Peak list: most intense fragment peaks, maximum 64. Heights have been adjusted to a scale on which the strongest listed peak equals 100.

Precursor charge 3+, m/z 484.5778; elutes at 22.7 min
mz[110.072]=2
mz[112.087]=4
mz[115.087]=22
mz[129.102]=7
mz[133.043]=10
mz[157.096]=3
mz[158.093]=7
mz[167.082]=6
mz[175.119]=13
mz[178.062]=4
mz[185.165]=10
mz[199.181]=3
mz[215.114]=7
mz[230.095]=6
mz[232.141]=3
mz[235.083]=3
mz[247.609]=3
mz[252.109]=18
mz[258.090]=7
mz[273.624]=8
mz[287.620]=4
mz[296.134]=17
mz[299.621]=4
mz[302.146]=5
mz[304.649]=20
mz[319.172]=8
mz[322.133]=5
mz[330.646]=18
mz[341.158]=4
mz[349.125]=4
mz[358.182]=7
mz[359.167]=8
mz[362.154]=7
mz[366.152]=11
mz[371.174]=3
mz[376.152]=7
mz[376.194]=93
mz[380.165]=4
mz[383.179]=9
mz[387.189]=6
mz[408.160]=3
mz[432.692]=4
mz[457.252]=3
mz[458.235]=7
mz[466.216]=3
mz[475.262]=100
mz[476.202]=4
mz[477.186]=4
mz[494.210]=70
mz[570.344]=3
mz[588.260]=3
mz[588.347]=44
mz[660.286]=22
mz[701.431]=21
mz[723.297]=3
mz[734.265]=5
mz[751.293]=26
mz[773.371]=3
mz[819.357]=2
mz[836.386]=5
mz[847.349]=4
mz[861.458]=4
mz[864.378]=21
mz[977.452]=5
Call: (+57.02)-GHNQPC(+57.02)LLVGSGR
Conf.: moderate, 70%
Runners-up: GH(+57.02)NQPC(+57.02)LLVGSGR - very low, 5%
The fragments leave the site open.
Precursor neutral mass: 1450.712 Da
Annotation (first sequence):
y1: 175.119
y2: 232.141
y3: 319.172
y4: 376.194
y5: 475.262
y6: 588.347
y7: 701.431
y8: 861.458
b2: 252.109
b3: 366.152
b4: 494.210
b4(2+): 247.609
b5(2+): 296.134
b6: 751.293
b6(2+): 376.152
b7: 864.378
b7(2+): 432.692
y1-17: 158.093
y2-17: 215.114
y3-17: 302.146
y4-18: 358.182
y4-17: 359.167
y5-18: 457.252
y5-17: 458.235
b3-17: 349.125
b4-18: 476.202
b4-17: 477.186
b5-17(2+): 287.620
b6-17: 734.265
b7-17: 847.349
a4: 466.216
a6: 723.297
a7: 836.386
int. VG-28: 129.102
int. VG: 157.096
int. PC(+57.02)-28: 230.095
int. PC(+57.02): 258.090
int. PC(+57.02)L: 371.174
int. HNQ: 380.165
H immonium: 110.072
R-17 immonium: 112.087
C(cam) immonium: 133.043

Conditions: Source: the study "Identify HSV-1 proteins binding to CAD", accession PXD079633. Species sampled: Homo sapiens. Sample details: strain: HEK293T; material: cell lysate; genotype: overexpression of Flag-tagged CAD; treatment: HSV-1 infection. The peptides result from digestion with trypsin. Fragmentation: HCD; instrument: Q Exactive.